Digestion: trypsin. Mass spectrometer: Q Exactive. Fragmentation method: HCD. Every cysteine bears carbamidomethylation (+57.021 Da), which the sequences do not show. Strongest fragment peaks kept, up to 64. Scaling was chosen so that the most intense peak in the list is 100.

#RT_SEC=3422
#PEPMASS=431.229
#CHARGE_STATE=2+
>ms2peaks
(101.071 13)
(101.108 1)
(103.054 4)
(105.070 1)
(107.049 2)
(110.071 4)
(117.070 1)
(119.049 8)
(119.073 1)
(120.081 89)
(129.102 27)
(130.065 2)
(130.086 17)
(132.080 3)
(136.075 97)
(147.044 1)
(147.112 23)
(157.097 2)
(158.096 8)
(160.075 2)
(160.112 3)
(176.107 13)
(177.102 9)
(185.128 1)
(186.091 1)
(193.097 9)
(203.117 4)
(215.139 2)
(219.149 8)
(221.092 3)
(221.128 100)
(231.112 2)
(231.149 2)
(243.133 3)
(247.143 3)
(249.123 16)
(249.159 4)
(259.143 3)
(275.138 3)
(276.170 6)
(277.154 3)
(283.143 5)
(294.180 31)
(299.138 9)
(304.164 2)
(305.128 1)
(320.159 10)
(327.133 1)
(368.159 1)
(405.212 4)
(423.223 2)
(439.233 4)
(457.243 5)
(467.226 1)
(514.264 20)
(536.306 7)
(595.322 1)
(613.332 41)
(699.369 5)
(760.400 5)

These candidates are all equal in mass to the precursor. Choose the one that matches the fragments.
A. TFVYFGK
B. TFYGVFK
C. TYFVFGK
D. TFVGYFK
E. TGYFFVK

D.

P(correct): 99%
Peaks accounted for: 147.112: y1, 294.180: y2, 457.243: y3, 514.264: y4, 613.332: y5, 760.400: y6, 249.123: b2, 405.212: b4, 129.102: y1-18, 130.086: y1-17, 276.170: y2-18, 277.154: y2-17, 439.233: y3-18, 231.112: b2-18, 221.128: a2, 157.097: int VG, 193.097: int GY-28, 219.149: int FV-28, 221.092: int GY, 247.143: int FV, 304.164: int FVG, 320.159: int VGY, 368.159: int GYF, 467.226: int FVGY, 101.108: Imm-K, 120.081: Imm-F, 136.075: Imm-Y